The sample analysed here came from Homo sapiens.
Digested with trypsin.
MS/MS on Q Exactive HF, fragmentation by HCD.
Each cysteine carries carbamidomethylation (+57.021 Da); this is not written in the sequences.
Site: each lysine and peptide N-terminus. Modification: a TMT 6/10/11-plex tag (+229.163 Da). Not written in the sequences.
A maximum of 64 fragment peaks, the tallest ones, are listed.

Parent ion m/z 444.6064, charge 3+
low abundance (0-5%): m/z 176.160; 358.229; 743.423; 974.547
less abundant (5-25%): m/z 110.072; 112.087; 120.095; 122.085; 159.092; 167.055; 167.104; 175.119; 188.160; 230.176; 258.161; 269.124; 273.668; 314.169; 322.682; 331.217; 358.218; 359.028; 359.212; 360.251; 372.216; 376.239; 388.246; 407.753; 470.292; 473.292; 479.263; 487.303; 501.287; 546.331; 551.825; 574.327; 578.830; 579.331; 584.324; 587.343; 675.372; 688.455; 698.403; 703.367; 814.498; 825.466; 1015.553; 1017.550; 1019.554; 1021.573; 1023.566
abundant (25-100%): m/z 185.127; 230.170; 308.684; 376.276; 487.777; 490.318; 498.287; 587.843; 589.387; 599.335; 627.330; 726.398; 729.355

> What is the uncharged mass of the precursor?
The m/z less the proton mass (1.00728), all multiplied by 3, is 1330.797 Da.

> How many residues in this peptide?
Length: 7 residues.

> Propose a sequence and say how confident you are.
  EREVVNK (confidence 99%)

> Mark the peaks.
  376.276 y1
  490.318 y2
  589.387 y3
  688.455 y4
  487.303 y6(2+)
  359.212 b1
  258.161 b2(2+)
  322.682 b3(2+)
  743.423 b4
  372.216 b4(2+)
  473.292 y2-17
  498.287 b2-17
  627.330 b3-17
  314.169 b3-17(2+)
  726.398 b4-17
  825.466 b5-17
  331.217 a1
  112.087 R-17 immonium
  230.170 cleaved tag

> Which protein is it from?
DNA replication licensing factor MCM7 (MCM7, P33993), residues 90 to 96.